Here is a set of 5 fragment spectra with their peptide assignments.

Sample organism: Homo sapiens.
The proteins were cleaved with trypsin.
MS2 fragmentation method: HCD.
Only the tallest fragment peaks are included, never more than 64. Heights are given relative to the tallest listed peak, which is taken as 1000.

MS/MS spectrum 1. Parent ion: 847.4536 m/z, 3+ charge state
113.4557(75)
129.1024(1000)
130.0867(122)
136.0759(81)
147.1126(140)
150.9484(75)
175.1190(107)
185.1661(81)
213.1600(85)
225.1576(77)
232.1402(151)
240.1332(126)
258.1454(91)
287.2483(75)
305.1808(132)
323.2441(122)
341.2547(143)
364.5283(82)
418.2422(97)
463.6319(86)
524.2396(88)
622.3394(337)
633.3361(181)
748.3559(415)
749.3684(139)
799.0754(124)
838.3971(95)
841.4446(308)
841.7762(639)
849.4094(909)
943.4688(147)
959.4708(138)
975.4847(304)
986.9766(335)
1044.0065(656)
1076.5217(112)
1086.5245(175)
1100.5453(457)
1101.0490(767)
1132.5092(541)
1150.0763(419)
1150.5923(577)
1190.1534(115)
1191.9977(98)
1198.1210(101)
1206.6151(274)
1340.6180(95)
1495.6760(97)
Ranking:
- KLVINSGNGAVEDRKPSGLNGEASK (high, 90%)
Theoretical neutral mass: 2539.3354 Da | Error: +1.4 ppm | Explained intensity: 58%
Interpreted peaks: 129.1024 -> y1-H2O; 1101.0490 -> y22(2+) iso1; 1044.0065 -> y21(2+); 841.7762 -> parent-NH3(3+); 1100.5453 -> y22(2+); 1150.0763 -> y23(2+); 622.3394 -> y12(2+); 986.9766 -> y20(2+); 841.4446 -> parent-H2O(3+); 1206.6151 -> y24(2+); 943.4688 -> y19(2+); 341.2547 -> b3; 147.1126 -> y1; 959.4708 -> y10; 305.1808 -> y3; 240.1332 -> internal SGL-H2O; 130.0867 -> y1-NH3; 323.2441 -> b3-H2O; 1198.1210 -> y24-NH3(2+); 258.1454 -> internal SGL; 213.1600 -> internal LV; 185.1661 -> internal LV-CO; 225.1576 -> b2-NH3

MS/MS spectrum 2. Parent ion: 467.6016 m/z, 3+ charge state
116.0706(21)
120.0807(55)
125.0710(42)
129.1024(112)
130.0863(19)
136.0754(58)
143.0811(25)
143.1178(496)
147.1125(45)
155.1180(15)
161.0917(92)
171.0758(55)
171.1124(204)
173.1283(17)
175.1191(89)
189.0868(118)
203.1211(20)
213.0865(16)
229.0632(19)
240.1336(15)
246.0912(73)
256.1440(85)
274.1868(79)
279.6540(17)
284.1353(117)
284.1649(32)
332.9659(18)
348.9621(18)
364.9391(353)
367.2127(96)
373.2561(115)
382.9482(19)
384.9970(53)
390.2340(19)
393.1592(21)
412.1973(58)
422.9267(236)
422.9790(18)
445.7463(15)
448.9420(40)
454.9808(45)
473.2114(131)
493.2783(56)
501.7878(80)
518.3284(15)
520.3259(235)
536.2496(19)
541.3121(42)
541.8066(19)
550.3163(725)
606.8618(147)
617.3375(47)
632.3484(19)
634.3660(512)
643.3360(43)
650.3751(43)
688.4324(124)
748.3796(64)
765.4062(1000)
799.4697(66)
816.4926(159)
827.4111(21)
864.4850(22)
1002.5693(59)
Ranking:
- TSLPWQGLKAATK (very high, 99%)
Theoretical neutral mass: 1399.7823 Da | Error: +0.4 ppm | Explained intensity: 32%
Interpreted peaks: 550.3163 -> y10(2+); 816.4926 -> y8; 606.8618 -> y11(2+); 688.4324 -> y7; 189.0868 -> b2; 129.1024 -> y1-H2O; 367.2127 -> y10(3+); 161.0917 -> a2; 501.7878 -> y9(2+); 799.4697 -> y8-NH3; 1002.5693 -> y9; 412.1973 -> internal PWQ; 493.2783 -> y9-NH3(2+); 171.0758 -> b2-H2O; 147.1125 -> y1; 650.3751 -> y12(2+); 541.3121 -> y10-H2O(2+); 116.0706 -> y2-NH3(2+); 541.8066 -> b10(2+); 390.2340 -> y4; 130.0863 -> y1-NH3; 518.3284 -> y5

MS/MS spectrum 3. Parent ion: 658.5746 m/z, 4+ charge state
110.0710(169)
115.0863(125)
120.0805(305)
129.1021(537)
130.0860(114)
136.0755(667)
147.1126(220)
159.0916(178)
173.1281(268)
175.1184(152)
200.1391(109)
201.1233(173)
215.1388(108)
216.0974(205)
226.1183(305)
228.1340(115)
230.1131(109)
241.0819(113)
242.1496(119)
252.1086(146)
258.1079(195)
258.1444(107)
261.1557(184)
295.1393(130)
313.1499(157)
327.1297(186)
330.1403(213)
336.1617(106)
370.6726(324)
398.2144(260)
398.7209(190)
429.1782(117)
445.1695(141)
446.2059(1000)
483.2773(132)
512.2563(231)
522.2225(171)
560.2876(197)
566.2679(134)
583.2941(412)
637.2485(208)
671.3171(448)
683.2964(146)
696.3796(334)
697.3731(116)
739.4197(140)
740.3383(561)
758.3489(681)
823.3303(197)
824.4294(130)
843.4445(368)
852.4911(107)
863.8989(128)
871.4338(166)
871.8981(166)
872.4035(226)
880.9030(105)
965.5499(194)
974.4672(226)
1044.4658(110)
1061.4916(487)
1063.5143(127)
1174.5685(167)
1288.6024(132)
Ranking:
- KMADPQSIQESQNLSMFLANHNK (very high, 99%)
Theoretical neutral mass: 2630.2581 Da | Error: +4.2 ppm | Explained intensity: 63%
Interpreted peaks: 446.2059 -> b4; 758.3489 -> b7; 740.3383 -> b7-H2O; 129.1021 -> y1-H2O; 671.3171 -> b6; 583.2941 -> y5; 843.4445 -> y7; 696.3796 -> y6; 370.6726 -> b7-H2O(2+); 120.0805 -> imm(F); 226.1183 -> internal PQ; 173.1281 -> internal SI-CO; 398.2144 -> y3; 512.2563 -> y4; 872.4035 -> y15-NH3(2+); 147.1126 -> y1; 330.1403 -> internal SQN; 216.0974 -> internal QS; 258.1079 -> internal QE; 261.1557 -> y2; 201.1233 -> internal SI; 110.0710 -> imm(H); 871.4338 -> b8; 313.1499 -> internal PQS; 252.1086 -> internal NH; 566.2679 -> y5-NH3; 295.1393 -> internal PQS-H2O; 242.1496 -> internal IQ; 429.1782 -> b4-NH3; 228.1340 -> internal NL; 130.0860 -> y1-NH3; 230.1131 -> internal QE-CO; 200.1391 -> internal NL-CO; 336.1617 -> b6(2+)

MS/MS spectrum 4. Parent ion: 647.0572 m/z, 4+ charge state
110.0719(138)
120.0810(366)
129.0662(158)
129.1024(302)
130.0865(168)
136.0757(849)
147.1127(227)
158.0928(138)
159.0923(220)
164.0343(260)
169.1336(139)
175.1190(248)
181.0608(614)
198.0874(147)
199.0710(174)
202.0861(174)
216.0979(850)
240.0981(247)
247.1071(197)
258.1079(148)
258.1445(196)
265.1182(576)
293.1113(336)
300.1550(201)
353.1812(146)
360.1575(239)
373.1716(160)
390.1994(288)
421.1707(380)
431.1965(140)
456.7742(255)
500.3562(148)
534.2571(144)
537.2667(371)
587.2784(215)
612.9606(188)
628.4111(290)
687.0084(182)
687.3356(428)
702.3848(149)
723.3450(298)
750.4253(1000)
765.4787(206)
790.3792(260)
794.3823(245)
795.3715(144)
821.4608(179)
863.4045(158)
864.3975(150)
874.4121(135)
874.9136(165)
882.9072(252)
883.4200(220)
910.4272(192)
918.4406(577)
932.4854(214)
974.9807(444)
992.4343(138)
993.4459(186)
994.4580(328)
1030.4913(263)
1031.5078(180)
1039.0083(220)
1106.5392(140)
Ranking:
- SQYEQLAEQNRKDAEAWFNEK as its M+1 isotope (high, 90%)
Theoretical neutral mass: 2583.1990 Da | Explained intensity: 53%
Interpreted peaks: 216.0979 -> b2; 136.0757 -> imm(Y); 918.4406 -> y15(2+); 265.1182 -> internal YE-CO; 974.9807 -> y16(2+); 421.1707 -> internal QYE; 537.2667 -> y4; 120.0810 -> imm(F); 293.1113 -> internal YE; 994.4580 -> y8; 129.1024 -> y1-H2O; 723.3450 -> y5; 390.1994 -> y3; 1030.4913 -> y17-NH3(2+); 790.3792 -> y19(3+); 240.0981 -> internal EQ-H2O; 794.3823 -> y6; 147.1127 -> y1; 159.0923 -> imm(W); 1039.0083 -> y17(2+); 258.1445 -> y2-H2O; 199.0710 -> b2-NH3; 130.0865 -> y1-NH3; 874.9136 -> y14-NH3(2+) iso1; 373.1716 -> y3-NH3; 258.1079 -> internal EQ; 198.0874 -> b2-H2O; 534.2571 -> internal YEQL; 874.4121 -> y14-NH3(2+)

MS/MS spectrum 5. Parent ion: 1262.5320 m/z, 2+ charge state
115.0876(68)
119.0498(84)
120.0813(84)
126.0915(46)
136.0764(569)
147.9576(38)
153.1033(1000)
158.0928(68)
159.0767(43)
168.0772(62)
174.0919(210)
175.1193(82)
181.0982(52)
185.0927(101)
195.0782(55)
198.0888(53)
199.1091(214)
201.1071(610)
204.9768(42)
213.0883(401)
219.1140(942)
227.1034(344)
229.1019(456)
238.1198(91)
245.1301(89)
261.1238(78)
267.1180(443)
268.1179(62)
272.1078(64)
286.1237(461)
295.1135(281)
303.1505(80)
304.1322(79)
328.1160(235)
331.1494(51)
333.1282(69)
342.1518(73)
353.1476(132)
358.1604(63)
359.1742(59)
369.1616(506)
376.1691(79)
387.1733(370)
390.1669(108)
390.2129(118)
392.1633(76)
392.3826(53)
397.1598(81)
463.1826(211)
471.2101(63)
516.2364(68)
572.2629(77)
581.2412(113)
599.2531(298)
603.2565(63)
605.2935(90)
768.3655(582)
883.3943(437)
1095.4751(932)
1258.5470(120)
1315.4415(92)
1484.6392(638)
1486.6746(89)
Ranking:
- YMFPMGTPDPEYPDDYSQGGTR (high, 90%)
Theoretical neutral mass: 2523.0359 Da | Error: +5.4 ppm | Explained intensity: 45%
Interpreted peaks: 1095.4751 -> y10; 1484.6392 -> y13; 768.3655 -> y7; 136.0764 -> imm(Y); 286.1237 -> internal PMG; 267.1180 -> a2; 883.3943 -> y8; 387.1733 -> internal PMGT; 599.2531 -> internal PMGTPD; 295.1135 -> b2; 328.1160 -> internal PDD; 1258.5470 -> y11; 390.2129 -> y4; 390.1669 -> internal PEY; 605.2935 -> y6; 120.0813 -> imm(F); 175.1193 -> y1; 376.1691 -> internal MFP; 158.0928 -> y1-NH3